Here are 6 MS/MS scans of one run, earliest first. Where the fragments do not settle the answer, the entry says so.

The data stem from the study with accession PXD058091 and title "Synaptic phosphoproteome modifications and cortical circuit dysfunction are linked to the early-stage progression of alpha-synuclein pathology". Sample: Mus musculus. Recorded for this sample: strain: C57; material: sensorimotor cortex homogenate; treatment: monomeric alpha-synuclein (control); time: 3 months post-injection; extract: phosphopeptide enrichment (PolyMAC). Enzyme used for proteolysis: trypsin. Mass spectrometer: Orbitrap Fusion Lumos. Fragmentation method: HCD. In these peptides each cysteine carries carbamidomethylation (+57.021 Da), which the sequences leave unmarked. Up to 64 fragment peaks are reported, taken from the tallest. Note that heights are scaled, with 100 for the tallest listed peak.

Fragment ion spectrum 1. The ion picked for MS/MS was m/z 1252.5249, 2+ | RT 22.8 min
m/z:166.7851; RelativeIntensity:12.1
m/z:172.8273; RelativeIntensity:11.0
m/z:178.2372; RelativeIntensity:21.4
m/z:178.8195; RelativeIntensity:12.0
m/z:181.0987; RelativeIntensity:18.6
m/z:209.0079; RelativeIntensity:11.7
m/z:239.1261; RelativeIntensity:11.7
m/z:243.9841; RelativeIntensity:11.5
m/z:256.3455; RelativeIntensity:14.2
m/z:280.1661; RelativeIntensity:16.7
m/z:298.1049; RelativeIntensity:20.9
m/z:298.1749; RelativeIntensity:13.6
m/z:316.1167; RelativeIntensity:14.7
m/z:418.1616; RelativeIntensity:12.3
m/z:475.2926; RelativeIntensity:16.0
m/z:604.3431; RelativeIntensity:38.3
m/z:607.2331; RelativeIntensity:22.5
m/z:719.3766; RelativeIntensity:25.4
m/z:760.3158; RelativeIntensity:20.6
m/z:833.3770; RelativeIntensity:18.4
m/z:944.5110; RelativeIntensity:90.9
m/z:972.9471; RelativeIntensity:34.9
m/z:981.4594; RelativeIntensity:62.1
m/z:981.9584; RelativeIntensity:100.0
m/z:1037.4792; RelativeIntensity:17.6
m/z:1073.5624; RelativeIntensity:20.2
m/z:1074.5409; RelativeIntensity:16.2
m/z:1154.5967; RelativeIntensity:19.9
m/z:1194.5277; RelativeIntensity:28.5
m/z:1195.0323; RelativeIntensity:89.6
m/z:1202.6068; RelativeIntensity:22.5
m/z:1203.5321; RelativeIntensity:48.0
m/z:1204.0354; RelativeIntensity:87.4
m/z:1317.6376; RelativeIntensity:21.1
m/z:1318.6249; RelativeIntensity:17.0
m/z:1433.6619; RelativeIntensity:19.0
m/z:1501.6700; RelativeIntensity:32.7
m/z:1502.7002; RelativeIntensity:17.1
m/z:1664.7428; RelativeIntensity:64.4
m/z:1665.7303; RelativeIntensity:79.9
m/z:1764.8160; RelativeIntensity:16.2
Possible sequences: {"EGEEPTVYS(ph)DDEEPKDETARK": 0.95}
Explained intensity: 56%
What each peak is: 981.9584: y17-H3PO4 2+ isotope, 944.5110: y8, 1204.0354: parent-H3PO4 2+ isotope, 1664.7428: y14-H3PO4, 981.4594: y17-H3PO4 2+, 1203.5321: parent-H3PO4 2+, 604.3431: y5, 1501.6700: y13-H3PO4, 719.3766: y6, 1202.6068: y10, 1317.6376: y11, 298.1049: b3-H2O, 1073.5624: y9, 280.1661: int. PTV-H2O, 475.2926: y4, 316.1167: b3, 298.1749: int. PTV

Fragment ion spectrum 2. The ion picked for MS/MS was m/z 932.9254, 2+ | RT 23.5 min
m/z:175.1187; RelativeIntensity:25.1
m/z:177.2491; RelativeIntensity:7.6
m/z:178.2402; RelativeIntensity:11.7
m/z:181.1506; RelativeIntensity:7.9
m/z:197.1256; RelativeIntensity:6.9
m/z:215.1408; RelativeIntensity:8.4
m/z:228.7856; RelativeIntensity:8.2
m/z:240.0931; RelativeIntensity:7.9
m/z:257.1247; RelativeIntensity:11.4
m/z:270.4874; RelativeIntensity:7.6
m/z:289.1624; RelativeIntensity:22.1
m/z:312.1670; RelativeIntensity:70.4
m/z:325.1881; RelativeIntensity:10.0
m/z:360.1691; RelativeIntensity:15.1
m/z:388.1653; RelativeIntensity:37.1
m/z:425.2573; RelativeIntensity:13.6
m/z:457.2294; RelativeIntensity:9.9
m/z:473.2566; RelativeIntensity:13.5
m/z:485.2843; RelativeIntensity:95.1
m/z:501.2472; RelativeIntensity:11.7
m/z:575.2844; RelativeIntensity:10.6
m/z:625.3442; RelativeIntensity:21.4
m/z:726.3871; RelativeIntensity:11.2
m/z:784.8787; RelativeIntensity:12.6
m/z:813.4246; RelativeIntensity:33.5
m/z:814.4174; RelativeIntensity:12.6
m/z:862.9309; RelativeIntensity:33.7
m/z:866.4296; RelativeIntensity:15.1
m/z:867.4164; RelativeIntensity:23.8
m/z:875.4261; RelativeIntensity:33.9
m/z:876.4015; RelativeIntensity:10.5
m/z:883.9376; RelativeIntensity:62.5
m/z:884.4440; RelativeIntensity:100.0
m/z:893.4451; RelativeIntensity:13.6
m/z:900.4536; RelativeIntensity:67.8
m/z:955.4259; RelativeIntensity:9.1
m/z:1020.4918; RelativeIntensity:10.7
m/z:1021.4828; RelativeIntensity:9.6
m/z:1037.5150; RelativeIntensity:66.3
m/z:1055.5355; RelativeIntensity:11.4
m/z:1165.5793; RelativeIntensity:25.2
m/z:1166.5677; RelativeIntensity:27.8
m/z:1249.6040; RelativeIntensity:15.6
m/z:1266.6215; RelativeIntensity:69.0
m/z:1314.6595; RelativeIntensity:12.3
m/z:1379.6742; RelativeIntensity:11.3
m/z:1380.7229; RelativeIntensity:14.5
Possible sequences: {"AGAGMITQHSSTAS(ph)PVNR": 0.98}
Explained intensity: 63%
What each peak is: 884.4440: parent-H3PO4 2+ isotope, 485.2843: y4, 1266.6215: y12-H3PO4, 900.4536: y9-H3PO4, 1037.5150: y10-H3PO4, 883.9376: parent-H3PO4 2+, 388.1653: b5, 813.4246: y8-H3PO4, 1165.5793: y11-H3PO4, 175.1187: y1, 867.4164: b9, 289.1624: y2, 625.3442: y6-H3PO4, 360.1691: a5, 473.2566: a6, 501.2472: b6, 257.1247: b4, 726.3871: y7-H3PO4, 215.1408: int. IT

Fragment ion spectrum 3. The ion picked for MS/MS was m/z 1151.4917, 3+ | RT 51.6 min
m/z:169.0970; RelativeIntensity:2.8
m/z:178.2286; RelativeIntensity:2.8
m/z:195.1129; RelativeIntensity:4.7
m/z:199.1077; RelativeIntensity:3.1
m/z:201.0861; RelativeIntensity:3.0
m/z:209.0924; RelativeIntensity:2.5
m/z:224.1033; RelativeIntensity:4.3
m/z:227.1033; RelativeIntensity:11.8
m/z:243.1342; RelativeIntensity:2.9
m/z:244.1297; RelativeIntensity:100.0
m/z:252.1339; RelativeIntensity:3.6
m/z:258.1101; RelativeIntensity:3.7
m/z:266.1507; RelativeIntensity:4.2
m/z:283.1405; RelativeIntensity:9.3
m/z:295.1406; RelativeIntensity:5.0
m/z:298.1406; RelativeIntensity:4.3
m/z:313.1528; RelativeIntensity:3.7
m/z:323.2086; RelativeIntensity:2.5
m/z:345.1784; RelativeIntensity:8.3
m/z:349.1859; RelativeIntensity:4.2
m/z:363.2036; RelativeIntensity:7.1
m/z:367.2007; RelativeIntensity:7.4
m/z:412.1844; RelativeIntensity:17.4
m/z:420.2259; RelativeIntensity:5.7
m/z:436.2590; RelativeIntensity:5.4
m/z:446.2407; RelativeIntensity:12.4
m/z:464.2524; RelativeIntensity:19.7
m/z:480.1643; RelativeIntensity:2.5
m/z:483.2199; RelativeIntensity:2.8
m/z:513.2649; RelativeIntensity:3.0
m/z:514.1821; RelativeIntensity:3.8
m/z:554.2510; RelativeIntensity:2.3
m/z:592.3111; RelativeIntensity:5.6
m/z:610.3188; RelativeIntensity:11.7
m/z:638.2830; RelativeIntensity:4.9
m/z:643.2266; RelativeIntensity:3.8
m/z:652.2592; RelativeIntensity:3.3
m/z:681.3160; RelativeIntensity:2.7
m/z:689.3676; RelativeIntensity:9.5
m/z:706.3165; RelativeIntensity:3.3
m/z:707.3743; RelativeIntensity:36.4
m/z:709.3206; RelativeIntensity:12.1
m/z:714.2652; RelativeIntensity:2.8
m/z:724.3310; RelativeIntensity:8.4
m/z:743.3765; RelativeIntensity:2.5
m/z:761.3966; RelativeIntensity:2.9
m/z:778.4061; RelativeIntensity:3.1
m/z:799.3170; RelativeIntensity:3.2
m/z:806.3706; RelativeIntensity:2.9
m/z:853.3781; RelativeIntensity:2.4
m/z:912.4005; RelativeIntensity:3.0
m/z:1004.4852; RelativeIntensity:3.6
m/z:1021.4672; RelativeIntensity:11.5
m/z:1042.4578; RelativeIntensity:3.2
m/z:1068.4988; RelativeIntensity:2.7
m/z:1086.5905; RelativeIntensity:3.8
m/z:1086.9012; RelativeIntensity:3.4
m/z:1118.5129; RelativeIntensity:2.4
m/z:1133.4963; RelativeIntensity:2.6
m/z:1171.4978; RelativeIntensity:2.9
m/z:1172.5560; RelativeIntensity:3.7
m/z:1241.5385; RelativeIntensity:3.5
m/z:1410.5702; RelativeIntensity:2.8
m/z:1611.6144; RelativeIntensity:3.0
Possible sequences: {"LEEGVASDEEEAEGAEPGS(ph)APGQEPEAPPPATPQ": 0.45, "LEEGVAS(ph)DEEEAEGAEPGSAPGQEPEAPPPATPQ": 0.15}
The fragments leave the site open.
What each peak is, taking the likeliest candidate: 244.1297: y2, 707.3743: y7, 464.2524: int. PPPAT, 412.1844: int. PGQE, 227.1033: y2-NH3, 610.3188: y6, 689.3676: y7-H2O, 283.1405: int. PGQ, 345.1784: y3, 367.2007: int. PPAT, 363.2036: int. APPP, 592.3111: y6-H2O, 195.1129: int. PP, 298.1406: int. AEP, 266.1507: int. APP, 258.1101: int. QE, 1004.4852: y10, 1241.5385: b12-H2O, 199.1077: int. TP, 778.4061: y8, 201.0861: int. EA, 912.4005: b9-H2O, 513.2649: y5, 243.1342: b2, 761.3966: y8-NH3, 169.0970: int. AP

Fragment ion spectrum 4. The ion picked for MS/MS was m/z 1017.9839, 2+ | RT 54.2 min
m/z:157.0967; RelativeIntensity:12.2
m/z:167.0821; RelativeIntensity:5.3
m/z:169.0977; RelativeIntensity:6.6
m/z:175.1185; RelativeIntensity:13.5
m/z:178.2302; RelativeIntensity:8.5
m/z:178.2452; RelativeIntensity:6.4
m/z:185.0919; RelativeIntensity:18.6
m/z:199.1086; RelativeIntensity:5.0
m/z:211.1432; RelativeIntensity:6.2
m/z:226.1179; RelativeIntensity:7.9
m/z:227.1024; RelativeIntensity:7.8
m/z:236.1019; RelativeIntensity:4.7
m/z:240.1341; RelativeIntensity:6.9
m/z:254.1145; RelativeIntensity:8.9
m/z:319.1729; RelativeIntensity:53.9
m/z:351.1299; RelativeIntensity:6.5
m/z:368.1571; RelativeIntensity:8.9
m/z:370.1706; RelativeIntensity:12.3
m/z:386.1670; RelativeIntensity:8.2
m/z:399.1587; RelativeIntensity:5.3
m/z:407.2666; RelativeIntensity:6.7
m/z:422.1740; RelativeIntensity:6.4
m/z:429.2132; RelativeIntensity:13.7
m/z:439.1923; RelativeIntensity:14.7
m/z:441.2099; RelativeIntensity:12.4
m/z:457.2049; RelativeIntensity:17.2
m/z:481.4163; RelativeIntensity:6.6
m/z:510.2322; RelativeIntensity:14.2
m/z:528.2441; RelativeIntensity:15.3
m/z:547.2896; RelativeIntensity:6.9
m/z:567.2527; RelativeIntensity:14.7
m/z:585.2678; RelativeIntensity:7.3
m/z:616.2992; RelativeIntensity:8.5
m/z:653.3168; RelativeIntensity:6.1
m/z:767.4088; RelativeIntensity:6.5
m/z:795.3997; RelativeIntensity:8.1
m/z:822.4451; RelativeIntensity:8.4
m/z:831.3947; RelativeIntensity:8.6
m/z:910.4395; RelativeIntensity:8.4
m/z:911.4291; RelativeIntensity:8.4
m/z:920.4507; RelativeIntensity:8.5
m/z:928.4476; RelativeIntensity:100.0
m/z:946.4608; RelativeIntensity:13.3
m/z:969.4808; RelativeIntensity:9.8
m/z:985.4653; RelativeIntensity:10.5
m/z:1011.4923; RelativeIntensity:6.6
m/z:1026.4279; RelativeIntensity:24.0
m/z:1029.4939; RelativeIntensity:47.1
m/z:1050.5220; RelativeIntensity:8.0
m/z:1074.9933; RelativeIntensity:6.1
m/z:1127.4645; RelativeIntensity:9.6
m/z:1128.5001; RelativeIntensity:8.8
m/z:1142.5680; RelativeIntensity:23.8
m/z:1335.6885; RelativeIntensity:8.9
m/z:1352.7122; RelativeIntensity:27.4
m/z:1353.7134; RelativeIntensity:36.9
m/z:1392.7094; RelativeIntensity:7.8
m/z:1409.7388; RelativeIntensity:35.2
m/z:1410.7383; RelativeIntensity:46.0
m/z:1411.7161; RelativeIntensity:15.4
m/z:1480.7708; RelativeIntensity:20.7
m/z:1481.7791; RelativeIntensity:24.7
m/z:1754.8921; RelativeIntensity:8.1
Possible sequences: {"SPSGGAAGPLLTPSQS(ph)LDGSR": 0.85, "SPSGGAAGPLLTPS(ph)QSLDGSR": 0.10}
The fragments leave the site open.
Explained intensity: 77%
What each peak is, taking the likeliest candidate: 928.4476: y9-H3PO4, 319.1729: y3, 1029.4939: y10-H3PO4, 1410.7383: y14-H3PO4 isotope, 1353.7134: y13-H3PO4 isotope, 1409.7388: y14-H3PO4, 1352.7122: y13-H3PO4, 1481.7791: y15-H3PO4 isotope, 1026.4279: y9, 1142.5680: y11-H3PO4, 1480.7708: y15-H3PO4, 185.0919: b2, 457.2049: b6, 528.2441: b7, 567.2527: b8-H2O, 439.1923: b6-H2O, 510.2322: b7-H2O, 429.2132: a6, 175.1185: y1, 441.2099: int. PSGGAA, 370.1706: int. PSGGA, 157.0967: a2, 1127.4645: y10, 254.1145: b3-H2O, 368.1571: b5-H2O, 831.3947: y8-H3PO4, 616.2992: y6-H3PO4, 386.1670: b5, 795.3997: b10, 226.1179: int. AGP, 585.2678: b8, 547.2896: y5, 767.4088: a10, 211.1432: int. PL, 167.0821: b2-H2O, 199.1086: int. TP

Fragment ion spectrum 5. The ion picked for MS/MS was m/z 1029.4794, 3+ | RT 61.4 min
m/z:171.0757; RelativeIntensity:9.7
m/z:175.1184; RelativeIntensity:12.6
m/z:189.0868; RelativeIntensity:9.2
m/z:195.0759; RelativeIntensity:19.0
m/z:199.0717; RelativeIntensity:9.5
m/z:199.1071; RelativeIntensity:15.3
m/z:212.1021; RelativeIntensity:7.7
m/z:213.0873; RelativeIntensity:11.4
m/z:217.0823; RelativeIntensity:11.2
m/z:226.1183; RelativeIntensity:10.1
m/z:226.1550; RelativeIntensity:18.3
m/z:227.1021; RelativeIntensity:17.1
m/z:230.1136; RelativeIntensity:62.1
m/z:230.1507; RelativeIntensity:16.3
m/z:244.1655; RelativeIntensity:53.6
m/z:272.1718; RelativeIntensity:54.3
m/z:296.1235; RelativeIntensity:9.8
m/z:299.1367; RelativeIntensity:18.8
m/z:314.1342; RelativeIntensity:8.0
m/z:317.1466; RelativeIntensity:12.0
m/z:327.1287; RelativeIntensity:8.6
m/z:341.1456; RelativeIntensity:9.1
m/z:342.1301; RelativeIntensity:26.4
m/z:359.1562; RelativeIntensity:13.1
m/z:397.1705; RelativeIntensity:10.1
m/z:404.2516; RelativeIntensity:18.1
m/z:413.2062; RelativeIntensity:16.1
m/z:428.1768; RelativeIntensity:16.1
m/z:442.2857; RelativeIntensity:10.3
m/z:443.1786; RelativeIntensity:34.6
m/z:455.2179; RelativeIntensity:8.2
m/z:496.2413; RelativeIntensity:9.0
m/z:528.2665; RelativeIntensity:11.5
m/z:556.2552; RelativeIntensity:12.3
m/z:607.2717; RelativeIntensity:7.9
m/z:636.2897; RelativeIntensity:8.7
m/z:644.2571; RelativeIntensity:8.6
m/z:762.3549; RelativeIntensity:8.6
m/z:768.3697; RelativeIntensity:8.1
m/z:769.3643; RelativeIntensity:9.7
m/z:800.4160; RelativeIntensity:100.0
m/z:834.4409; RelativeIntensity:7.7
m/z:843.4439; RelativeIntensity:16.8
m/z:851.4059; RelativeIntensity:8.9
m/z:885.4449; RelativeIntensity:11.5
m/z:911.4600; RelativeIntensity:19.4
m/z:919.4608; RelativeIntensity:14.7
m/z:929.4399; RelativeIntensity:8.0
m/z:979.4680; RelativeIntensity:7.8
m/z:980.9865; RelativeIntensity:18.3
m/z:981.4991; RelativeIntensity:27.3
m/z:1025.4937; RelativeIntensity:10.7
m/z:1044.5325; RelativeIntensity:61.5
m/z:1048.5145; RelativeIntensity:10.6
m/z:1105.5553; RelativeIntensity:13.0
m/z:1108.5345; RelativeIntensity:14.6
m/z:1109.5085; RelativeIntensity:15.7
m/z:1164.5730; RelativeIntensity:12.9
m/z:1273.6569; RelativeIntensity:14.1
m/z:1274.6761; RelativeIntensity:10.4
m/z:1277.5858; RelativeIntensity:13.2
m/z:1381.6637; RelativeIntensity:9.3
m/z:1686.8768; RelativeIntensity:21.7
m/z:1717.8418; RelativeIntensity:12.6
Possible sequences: {"TQSESETQESLT(ph)PSEVTKPFPPSDASVK": 0.55, "TQSESETQES(ph)LTPSEVTKPFPPSDASVK": 0.10, "TQSESETQESLTPS(ph)EVTKPFPPSDASVK": 0.10, "TQSESETQESLTPSEVT(ph)KPFPPSDASVK": 0.05}
The fragments leave the site open.
What each peak is, taking the likeliest candidate: 800.4160: y8, 230.1136: b2, 1044.5325: y10, 981.4991: y18-H2O 2+, 299.1367: b3-H2O, 404.2516: y4, 843.4439: y16 2+, 413.2062: int. PSEV, 428.1768: b4-H2O, 1277.5858: y23 2+, 359.1562: int. ETQ, 317.1466: b3, 213.0873: b2-NH3, 1025.4937: y19-NH3 2+, 397.1705: int. PPSD, 296.1235: int. PSE-H2O, 341.1456: int. ETQ-H2O, 644.2571: b6-H2O, 314.1342: int. PSE, 834.4409: y16-H2O 2+, 212.1021: b2-H2O

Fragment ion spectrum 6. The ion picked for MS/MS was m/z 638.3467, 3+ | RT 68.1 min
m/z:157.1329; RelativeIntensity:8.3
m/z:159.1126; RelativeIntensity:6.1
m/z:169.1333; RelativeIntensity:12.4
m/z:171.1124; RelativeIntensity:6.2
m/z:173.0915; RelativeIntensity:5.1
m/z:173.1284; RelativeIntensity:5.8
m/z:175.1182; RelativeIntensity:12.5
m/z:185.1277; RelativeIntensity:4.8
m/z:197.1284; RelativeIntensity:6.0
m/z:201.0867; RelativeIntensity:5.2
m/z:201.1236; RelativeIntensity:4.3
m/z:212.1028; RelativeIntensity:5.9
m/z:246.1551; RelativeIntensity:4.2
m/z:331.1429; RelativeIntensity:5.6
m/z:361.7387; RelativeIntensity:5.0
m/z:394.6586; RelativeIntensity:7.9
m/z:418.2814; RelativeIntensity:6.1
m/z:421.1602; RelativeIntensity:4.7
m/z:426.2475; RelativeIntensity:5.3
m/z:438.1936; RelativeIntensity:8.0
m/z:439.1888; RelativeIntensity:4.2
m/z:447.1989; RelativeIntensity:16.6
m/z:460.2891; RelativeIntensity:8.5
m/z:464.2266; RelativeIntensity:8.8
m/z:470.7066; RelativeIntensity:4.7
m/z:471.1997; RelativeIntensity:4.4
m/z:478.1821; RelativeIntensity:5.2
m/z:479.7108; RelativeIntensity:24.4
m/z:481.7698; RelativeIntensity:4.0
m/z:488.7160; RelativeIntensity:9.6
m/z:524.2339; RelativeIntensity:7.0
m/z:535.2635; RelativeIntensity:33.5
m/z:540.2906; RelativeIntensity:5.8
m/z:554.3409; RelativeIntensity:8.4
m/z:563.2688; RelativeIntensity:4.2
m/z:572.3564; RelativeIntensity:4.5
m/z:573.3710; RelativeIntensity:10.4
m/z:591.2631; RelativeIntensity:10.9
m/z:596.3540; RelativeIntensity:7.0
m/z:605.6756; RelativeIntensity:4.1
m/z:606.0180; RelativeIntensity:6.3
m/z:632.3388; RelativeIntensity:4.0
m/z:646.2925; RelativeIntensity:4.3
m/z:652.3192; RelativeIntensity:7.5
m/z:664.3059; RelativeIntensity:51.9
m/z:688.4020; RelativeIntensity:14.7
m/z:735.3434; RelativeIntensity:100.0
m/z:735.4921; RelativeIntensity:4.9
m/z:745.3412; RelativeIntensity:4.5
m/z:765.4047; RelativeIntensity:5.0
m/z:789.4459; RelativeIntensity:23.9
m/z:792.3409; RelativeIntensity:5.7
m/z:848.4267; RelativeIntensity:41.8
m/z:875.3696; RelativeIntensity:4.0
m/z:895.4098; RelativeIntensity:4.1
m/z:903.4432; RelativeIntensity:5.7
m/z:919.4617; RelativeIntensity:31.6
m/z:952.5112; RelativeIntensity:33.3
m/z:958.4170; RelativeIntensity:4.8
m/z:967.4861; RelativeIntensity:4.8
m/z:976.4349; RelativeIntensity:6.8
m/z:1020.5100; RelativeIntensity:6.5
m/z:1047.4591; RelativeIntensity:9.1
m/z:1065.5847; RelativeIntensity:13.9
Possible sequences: {"S(ph)RSLKPVLYTDLVVSR": 0.70, "SRS(ph)LKPVLYTDLVVSR": 0.30}
The fragments leave the site open.
What each peak is, taking the likeliest candidate: 848.4267: b7, 952.5112: y8, 789.4459: y7, 688.4020: y6, 1065.5847: y9, 175.1182: y1, 573.3710: y5, 460.2891: y4, 554.3409: b5-H3PO4, 652.3192: b5, 426.2475: b4-H3PO4, 632.3388: parent-H2O 3+